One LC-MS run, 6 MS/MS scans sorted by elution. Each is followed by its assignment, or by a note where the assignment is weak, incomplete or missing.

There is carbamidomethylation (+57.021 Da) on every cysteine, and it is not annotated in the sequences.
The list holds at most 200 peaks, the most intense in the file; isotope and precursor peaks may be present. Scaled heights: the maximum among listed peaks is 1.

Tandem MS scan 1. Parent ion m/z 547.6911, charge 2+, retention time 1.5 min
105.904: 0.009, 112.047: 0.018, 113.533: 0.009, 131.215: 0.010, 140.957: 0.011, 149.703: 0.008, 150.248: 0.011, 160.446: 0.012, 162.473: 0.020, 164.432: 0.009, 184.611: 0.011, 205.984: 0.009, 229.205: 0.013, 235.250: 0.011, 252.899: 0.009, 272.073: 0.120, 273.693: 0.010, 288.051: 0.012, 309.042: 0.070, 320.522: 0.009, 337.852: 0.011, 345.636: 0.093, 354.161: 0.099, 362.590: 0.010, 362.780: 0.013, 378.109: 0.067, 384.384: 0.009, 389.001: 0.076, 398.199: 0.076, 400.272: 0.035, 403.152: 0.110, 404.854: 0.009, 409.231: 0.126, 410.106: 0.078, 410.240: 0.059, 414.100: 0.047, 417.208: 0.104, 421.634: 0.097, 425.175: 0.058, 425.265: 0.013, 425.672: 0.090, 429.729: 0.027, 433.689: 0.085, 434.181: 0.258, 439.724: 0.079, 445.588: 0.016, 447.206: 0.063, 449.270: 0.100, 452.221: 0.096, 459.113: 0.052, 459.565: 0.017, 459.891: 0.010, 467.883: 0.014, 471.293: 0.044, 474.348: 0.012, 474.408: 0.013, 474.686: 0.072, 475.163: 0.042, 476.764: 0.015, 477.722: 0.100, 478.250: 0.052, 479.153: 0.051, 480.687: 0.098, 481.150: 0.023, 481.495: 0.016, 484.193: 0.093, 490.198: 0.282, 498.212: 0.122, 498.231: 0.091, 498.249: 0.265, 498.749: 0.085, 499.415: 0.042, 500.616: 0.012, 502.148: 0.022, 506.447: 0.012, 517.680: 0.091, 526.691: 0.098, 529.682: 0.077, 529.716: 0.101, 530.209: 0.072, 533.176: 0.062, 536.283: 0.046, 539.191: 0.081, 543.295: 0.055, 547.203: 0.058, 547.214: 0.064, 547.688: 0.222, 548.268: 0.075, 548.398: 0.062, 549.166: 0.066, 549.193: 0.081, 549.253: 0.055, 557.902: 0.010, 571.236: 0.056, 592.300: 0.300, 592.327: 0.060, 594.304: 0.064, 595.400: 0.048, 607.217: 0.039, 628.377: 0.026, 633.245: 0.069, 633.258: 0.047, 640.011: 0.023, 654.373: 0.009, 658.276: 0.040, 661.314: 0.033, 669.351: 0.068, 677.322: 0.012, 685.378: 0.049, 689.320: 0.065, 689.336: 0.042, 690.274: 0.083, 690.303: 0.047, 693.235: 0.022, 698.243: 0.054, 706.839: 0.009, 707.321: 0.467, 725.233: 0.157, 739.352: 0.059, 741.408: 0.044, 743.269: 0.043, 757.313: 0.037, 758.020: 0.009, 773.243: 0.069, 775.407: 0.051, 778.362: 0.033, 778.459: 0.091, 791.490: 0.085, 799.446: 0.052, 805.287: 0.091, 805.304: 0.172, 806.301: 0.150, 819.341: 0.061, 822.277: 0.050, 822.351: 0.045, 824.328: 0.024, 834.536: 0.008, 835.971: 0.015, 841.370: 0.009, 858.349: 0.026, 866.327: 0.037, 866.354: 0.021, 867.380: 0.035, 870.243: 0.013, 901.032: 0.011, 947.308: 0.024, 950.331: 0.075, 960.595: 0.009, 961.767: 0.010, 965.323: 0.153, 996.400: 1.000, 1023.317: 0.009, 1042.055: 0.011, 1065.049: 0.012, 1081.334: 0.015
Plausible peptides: none found
Precursor neutral mass: 1093.368 Da

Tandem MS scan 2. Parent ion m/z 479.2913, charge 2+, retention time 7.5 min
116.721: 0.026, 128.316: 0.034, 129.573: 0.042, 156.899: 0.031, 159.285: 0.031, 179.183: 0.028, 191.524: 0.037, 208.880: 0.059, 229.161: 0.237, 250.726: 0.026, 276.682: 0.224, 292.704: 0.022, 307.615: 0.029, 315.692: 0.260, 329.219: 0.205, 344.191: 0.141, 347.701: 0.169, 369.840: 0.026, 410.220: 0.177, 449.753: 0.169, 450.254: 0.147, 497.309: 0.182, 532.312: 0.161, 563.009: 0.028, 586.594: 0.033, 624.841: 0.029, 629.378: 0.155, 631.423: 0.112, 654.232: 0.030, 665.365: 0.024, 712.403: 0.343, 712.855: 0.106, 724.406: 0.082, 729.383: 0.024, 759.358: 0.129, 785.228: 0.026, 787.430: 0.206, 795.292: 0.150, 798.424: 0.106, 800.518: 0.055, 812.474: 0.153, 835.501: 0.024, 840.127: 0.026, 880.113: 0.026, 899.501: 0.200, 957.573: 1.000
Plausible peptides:
* LSPKASQVK | less likely
Precursor neutral mass: 956.568 Da
Peaks accounted for:
* 957.573 = parent
* 712.403 = b7
* 497.309 = b5
* 347.701 = b7-H2O(2+)
* 532.312 = y5

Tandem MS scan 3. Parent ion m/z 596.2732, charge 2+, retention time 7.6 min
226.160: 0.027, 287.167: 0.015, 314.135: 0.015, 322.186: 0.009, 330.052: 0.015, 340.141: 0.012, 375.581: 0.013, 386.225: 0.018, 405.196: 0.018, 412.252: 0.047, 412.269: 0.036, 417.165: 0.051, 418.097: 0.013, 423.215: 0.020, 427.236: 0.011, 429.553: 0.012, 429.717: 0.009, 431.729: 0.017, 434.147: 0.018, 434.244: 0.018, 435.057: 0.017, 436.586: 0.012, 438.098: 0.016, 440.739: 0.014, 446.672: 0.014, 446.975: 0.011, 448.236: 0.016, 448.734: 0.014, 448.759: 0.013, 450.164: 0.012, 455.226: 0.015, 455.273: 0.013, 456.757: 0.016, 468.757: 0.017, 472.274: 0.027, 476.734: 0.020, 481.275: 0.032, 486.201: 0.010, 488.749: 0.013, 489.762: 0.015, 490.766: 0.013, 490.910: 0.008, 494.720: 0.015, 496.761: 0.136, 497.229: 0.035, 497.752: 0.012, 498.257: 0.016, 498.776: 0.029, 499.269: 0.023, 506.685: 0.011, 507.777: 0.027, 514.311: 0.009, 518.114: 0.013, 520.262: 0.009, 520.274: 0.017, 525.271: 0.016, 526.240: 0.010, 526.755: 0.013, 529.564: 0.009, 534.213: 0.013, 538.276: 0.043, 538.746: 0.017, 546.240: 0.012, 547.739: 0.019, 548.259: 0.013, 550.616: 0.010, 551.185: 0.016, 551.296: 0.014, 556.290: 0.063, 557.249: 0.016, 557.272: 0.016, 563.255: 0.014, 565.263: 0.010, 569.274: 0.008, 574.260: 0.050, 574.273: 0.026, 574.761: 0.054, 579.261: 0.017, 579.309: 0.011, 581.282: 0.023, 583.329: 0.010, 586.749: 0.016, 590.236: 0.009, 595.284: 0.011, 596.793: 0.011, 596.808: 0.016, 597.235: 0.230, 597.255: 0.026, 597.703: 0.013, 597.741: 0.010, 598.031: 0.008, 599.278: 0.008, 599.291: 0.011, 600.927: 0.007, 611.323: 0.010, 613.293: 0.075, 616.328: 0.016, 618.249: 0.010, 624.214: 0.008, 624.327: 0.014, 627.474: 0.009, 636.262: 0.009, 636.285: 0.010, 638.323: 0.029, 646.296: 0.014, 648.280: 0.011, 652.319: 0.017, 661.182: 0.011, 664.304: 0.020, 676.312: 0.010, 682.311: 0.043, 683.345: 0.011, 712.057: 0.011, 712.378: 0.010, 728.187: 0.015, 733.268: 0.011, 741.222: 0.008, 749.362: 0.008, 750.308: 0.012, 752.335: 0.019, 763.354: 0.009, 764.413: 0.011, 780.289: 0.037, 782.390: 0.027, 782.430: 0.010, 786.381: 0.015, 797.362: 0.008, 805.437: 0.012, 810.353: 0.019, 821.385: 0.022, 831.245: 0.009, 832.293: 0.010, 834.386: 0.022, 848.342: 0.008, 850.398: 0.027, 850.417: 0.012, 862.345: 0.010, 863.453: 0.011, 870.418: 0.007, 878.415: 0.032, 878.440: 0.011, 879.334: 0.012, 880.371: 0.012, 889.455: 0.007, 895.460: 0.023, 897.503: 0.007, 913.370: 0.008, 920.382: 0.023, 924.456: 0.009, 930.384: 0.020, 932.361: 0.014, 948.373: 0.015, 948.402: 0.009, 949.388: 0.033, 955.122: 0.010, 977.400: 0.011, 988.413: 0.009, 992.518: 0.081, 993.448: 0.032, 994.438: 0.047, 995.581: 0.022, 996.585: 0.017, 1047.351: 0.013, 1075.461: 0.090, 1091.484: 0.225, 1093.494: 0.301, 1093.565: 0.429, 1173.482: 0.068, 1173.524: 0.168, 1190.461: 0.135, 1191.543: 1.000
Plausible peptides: no reliable match
Precursor neutral mass: 1190.532 Da

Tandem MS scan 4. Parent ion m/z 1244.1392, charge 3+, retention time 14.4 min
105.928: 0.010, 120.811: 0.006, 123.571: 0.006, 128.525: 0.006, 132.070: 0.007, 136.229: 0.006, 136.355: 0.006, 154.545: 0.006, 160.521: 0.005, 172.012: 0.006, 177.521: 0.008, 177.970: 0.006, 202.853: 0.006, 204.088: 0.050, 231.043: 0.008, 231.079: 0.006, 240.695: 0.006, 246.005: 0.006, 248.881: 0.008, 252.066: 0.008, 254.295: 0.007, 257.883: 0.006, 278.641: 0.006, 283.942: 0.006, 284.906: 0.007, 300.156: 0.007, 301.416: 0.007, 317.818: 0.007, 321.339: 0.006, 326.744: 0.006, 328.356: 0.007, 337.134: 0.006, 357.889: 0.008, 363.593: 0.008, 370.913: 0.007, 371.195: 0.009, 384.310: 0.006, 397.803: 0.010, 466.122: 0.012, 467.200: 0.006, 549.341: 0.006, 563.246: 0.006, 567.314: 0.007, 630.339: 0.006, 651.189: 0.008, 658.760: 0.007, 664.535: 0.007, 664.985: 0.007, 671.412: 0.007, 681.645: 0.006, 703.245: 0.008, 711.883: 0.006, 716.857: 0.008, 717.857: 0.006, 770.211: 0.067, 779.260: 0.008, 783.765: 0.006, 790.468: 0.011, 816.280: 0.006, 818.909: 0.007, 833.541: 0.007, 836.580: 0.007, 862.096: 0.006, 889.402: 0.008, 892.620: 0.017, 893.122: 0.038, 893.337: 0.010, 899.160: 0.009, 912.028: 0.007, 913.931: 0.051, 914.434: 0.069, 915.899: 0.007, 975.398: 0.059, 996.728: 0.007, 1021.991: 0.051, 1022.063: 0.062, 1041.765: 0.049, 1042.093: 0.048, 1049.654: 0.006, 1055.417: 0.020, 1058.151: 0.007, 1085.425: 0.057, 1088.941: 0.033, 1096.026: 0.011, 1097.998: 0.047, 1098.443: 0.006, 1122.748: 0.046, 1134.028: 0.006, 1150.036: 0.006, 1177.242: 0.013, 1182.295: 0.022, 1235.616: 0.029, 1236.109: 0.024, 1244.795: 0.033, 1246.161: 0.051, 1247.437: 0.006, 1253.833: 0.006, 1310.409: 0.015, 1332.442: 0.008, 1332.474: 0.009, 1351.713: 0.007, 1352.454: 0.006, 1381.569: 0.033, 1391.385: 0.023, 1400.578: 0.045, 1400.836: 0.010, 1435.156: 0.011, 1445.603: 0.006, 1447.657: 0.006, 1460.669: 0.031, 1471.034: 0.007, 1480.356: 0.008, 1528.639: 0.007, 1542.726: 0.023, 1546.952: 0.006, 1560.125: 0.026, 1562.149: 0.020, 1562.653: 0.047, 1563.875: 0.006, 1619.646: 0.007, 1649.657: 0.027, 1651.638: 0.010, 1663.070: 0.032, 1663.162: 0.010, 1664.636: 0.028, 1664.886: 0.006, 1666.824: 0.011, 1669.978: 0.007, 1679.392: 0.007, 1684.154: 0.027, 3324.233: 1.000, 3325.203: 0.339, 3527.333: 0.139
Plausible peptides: none found
Precursor neutral mass: 3729.396 Da

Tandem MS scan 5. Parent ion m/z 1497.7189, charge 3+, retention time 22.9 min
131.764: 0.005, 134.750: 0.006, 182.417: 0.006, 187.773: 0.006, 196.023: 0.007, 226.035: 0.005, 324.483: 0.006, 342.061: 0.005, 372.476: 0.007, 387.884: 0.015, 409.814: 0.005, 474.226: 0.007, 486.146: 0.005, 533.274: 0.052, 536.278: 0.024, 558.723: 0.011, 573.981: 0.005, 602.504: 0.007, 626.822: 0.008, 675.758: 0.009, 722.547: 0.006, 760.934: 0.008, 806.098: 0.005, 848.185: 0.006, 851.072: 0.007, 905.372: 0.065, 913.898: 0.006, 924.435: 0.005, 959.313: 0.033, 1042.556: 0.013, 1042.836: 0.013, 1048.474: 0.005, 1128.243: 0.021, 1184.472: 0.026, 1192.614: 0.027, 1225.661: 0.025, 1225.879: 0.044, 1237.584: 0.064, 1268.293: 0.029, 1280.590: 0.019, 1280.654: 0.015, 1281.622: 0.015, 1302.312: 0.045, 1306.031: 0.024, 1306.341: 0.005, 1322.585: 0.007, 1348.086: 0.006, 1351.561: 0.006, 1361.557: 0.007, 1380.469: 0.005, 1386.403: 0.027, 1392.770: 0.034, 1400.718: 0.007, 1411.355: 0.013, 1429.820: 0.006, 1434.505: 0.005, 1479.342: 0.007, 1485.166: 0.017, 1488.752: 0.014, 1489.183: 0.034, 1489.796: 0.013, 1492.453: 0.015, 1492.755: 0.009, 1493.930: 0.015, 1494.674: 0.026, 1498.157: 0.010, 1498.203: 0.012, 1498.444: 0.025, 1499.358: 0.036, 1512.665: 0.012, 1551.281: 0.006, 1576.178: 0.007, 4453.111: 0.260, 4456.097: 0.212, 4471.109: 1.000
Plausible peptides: no confident match
Precursor neutral mass: 4490.135 Da

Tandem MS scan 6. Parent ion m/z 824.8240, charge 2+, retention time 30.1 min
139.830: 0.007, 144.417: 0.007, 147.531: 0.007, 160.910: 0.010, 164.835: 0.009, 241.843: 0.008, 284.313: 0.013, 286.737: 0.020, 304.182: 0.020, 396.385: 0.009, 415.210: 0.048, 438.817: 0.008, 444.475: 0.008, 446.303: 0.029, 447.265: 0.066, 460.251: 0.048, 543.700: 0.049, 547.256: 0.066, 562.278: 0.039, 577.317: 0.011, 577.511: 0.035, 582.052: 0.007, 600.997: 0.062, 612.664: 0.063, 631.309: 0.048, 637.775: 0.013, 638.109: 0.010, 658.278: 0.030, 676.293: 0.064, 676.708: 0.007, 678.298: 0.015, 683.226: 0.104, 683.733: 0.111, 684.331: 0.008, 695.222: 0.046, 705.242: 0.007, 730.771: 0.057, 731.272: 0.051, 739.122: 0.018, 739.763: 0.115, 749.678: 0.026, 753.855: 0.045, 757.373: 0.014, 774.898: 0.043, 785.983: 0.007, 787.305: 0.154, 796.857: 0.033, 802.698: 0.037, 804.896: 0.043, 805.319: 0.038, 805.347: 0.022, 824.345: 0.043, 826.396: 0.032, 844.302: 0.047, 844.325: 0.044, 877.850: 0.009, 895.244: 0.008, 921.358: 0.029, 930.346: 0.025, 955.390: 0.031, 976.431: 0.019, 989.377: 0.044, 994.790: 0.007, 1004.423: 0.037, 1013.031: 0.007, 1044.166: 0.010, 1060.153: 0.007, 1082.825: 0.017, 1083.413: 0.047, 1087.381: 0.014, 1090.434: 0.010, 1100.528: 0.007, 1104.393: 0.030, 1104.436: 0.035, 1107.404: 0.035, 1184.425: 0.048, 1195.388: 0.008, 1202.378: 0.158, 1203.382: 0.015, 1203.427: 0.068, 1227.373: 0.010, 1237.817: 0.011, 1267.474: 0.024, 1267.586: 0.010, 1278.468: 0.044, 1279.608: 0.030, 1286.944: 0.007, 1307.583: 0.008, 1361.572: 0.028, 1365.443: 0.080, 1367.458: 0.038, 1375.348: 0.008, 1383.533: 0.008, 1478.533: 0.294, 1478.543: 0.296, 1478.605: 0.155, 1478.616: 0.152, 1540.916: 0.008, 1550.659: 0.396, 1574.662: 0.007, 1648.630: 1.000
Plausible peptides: not identified
Precursor neutral mass: 1647.633 Da

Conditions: The origin of the sample is Homo sapiens. Sample conditions: strain: HEK293T; material: cell lysate; extract: TiO2 phosphopeptide enrichment; genotype: GFP only (control). The sample was digested using trypsin.